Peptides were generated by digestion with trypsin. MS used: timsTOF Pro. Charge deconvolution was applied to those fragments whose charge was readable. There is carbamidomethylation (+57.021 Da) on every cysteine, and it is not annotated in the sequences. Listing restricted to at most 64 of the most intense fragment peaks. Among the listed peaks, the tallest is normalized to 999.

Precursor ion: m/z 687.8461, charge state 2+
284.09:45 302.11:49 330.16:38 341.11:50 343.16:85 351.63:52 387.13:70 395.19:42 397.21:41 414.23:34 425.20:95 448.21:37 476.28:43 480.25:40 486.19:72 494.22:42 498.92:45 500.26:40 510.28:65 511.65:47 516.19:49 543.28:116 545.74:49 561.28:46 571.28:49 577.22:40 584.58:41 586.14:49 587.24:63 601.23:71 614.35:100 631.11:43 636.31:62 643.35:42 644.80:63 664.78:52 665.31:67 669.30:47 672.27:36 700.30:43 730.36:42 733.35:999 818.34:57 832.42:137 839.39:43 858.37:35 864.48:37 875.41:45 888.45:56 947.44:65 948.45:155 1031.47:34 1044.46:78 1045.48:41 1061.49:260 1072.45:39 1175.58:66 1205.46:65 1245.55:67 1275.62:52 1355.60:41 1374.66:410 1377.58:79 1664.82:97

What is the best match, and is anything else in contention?
VTLNDVPCEVTK [0.99]

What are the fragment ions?
int EVT (330.16), int LND (343.16), int PCE (387.13), b5 (543.28), y5 (636.31), y6 (733.35), y7 (832.42), y9-NH3 (1044.46), y9 (1061.49), y11 (1275.62)